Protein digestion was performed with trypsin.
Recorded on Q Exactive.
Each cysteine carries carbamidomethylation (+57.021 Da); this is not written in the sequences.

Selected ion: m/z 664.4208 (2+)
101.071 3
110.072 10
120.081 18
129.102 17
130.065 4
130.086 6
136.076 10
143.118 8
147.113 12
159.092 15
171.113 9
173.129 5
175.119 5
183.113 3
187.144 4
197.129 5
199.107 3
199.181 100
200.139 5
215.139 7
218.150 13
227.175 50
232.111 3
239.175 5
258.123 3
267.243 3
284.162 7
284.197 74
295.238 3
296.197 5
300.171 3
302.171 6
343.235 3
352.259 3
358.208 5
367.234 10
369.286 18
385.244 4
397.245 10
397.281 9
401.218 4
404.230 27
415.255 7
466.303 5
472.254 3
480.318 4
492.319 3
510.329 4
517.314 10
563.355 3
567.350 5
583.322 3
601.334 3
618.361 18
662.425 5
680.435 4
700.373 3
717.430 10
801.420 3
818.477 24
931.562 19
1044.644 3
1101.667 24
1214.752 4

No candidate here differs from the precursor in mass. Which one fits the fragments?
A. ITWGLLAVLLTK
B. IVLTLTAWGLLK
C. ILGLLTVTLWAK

The answer is ILGLLTVTLWAK, option C. Matches (b and y ions) = 4 for A, 2 for B and 14 for C.

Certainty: confident, 99%
Assignments: 147.113 (y1); 218.150 (y2); 404.230 (y3); 517.314 (y4); 618.361 (y5); 717.430 (y6); 818.477 (y7); 931.562 (y8); 1044.644 (y9); 1101.667 (y10); 1214.752 (y11); 227.175 (b2); 284.197 (b3); 397.281 (b4); 129.102 (y1-H2O); 130.086 (y1-NH3); 200.139 (y2-H2O); 601.334 (y5-NH3); 199.181 (a2); 369.286 (a4); 143.118 (internal-LG-CO); 171.113 (internal-LG); 187.144 (internal-LT-CO); 197.129 (internal-LT-H2O); 215.139 (internal-LT); 258.123 (internal-WA); 284.162 (internal-TVT-H2O); 300.171 (internal-LW); 302.171 (internal-TVT); 385.244 (internal-GLLT); 401.218 (internal-TLW); 415.255 (internal-LTVT); 472.254 (internal-TLWA); 159.092 (immonium W)